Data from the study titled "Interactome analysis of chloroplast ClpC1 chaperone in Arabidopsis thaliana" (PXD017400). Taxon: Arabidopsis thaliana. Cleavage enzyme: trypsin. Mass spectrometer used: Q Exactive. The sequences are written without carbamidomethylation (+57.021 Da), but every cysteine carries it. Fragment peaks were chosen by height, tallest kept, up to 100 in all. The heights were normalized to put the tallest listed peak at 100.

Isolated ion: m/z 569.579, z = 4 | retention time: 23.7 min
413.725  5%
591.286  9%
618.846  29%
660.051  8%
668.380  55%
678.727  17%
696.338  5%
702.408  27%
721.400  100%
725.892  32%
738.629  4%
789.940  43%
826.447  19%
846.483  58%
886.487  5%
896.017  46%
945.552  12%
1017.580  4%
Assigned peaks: 618.846 y12++, 668.380 y13++, 725.892 y14++, 789.940 y15++, 846.483 y16++, 896.017 y17++, 945.552 y18++, 1017.580 y20++, 678.727 y20+++
Leading candidate: IGAGSVVLKDVPPRTTAVGNPAR (prob. 0.99)
Modifications: none
Molecular formula: C99H171N31O30
Theoretical neutral mass: 2274.2808 Da
Bond coverage: 8 of 22
Order not fixed by the main ion series: I1-A3, G4-S5, P12-R23